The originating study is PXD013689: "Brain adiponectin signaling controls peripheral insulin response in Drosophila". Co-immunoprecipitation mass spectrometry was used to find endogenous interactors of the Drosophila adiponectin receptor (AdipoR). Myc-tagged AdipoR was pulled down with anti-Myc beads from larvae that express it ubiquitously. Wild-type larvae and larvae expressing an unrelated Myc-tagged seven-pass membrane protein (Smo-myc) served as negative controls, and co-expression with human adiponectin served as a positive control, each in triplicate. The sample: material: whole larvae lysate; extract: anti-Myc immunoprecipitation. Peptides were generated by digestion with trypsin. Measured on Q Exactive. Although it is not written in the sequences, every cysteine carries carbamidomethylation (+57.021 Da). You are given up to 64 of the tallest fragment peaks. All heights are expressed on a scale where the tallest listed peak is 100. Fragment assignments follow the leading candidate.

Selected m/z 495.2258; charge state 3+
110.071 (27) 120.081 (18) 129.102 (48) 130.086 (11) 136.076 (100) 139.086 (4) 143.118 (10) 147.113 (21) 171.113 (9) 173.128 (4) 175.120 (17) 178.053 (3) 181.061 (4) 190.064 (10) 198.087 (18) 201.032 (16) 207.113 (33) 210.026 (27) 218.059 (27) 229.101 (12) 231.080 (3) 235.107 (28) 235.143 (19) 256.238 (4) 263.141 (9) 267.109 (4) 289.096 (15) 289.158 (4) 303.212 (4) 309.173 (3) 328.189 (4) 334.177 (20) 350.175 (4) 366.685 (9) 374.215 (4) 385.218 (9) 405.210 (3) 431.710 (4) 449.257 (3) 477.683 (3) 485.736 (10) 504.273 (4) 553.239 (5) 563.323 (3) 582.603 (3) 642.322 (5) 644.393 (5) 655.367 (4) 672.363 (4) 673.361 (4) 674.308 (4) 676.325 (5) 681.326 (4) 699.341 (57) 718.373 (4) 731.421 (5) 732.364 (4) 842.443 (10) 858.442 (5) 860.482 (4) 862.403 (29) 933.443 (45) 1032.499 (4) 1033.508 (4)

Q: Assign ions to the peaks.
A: 110.071 -> imm H, 129.102 -> y1-H2O, 130.086 -> y1-NH3, 136.076 -> imm Y, 143.118 -> internal-VA-CO, 147.113 -> y1, 171.113 -> internal-VA, 190.064 -> a2, 207.113 -> internal-AY-CO, 218.059 -> b2, 235.107 -> internal-AY, 235.143 -> internal-YV-CO, 263.141 -> internal-YV, 267.109 -> internal-EH, 289.096 -> b3, 334.177 -> internal-AYV, 350.175 -> y7(2+), 385.218 -> y3, 405.210 -> internal-AYVA, 431.710 -> y8(2+), 642.322 -> y6, 681.326 -> y7-H2O, 699.341 -> y7, 862.403 -> y8, 933.443 -> y9, 1032.499 -> y10, 1033.508 -> y10 M+1

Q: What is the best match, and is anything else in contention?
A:
* GCAYVAYGGAEHTK (secure, 99%)

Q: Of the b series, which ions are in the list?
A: b2 and b3.